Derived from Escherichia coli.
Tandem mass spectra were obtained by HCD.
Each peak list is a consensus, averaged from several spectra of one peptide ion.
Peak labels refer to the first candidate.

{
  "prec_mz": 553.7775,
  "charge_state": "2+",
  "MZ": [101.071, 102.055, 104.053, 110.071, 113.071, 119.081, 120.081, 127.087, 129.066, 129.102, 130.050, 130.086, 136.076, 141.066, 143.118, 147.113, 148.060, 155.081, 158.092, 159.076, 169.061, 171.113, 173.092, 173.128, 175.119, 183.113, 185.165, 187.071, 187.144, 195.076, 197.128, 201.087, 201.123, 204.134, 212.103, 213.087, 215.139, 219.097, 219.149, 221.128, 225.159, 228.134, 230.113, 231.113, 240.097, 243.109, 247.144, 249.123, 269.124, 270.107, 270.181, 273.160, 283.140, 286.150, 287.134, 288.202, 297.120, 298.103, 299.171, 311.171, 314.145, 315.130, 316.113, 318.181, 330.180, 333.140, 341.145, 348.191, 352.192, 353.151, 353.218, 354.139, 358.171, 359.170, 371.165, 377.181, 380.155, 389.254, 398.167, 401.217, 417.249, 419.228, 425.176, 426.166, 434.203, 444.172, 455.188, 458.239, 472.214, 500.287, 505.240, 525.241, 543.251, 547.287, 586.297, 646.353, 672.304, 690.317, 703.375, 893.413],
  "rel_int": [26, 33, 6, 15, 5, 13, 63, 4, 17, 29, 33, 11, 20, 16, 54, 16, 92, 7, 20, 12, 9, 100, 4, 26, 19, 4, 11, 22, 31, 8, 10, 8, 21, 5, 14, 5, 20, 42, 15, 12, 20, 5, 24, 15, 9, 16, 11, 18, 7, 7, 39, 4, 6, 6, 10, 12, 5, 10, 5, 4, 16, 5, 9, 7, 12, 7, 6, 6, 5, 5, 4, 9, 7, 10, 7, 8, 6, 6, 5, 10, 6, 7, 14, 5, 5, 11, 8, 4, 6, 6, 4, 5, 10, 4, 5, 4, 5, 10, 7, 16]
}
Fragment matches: 148.060 (y1 +E); 219.097 (y2 +A); 333.140 (y3 +N); 171.113 (b2 +VA); 270.181 (b3 +V); 417.249 (b4 +F); 646.353 (b6 +TQ); 703.375 (b7 +G); 130.050 (y1-H2O); 201.087 (y2-H2O); 315.130 (y3-H2O); 316.113 (y3-NH3); 444.172 (y5-NH3); 500.287 (b5-H2O); 143.118 (a2); 389.254 (a4); 243.109 (int. GAN); 269.124 (int. TQG-H2O); 287.134 (int. TQG); 314.145 (int. GANA); 318.181 (int. AVF); 330.180 (int. VFT-H2O); 348.191 (int. VFT); 358.171 (int. TQGA); 359.170 (int. FTQ-H2O); 371.165 (int. QGAN); 377.181 (int. FTQ); 419.228 (int. AVFT); 434.203 (int. FTQG); 101.071 (imm(Q)); 102.055 (imm(E)); 120.081 (imm(F))
Proposed peptide: VAVFTQGANAE (prob. 99%)
Calculated monoisotopic mass: 1105.5404 Da